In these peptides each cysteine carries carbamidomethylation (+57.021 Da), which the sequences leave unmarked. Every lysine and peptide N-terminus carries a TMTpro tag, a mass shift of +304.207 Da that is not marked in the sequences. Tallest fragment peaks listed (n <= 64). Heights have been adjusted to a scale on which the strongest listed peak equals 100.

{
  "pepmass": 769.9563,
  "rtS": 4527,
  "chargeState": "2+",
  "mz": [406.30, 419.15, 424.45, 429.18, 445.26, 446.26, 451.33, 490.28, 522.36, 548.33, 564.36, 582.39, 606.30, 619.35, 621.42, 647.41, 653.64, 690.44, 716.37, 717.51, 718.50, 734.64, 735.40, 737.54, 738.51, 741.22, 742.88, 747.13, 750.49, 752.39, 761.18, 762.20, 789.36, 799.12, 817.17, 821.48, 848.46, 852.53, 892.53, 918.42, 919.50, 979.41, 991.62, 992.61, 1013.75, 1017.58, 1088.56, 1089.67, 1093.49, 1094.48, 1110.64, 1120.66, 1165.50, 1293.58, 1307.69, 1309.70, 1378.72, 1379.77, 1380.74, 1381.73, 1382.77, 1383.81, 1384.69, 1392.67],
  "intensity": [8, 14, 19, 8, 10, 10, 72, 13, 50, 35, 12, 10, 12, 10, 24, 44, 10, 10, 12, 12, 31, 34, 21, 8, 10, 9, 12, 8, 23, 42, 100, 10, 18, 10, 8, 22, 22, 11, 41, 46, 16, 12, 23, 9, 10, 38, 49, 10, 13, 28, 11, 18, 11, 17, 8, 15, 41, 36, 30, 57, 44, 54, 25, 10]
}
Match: NEVAAEVAK, 99%
Modifications: only the fixed ones | Elemental formula: C55[13C]14H117N13[15N]4O21 | Monoisotopic mass: 1537.8961 Da | Mass error: +1.3 ppm | Protein: Methionine--tRNA ligase, cytoplasmic (MARS1, P56192)
Peak labels: b_1 (419.15), y_1 (451.33), y_2 (522.36), b_2 (548.33), a_3 (619.35), y_3 (621.42), b_3 (647.41), a_4 (690.44), b_4 (718.50), y_4 (750.49), parent-H2O^2+ (761.18), b_5 (789.36), y_5 (821.48), y_6 (892.53), b_6 (918.42), b_6 iso1 (919.50), y_7 (991.62), y_7 iso1 (992.61), b_7 (1017.58), b_8 (1088.56), b_8 iso1 (1089.67), y_8 (1120.66)

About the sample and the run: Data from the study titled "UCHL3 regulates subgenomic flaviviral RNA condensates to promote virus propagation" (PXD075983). The sample analysed here came from Homo sapiens. Recorded for this sample: strain: HEK293; material: streptavidin pulldown of cell lysate; extract: biotinylated proteins (BASU proximity labelling, streptavidin enrichment); mixed conditions: ZIKV sfRNA-BoxB or control RNA motif, Zika virus or mock infection. The digest was prepared with trypsin. Fragmentation: CID; instrument: Q Exactive HF. Fragments were measured at unit resolution, so match them within 0.5 m/z.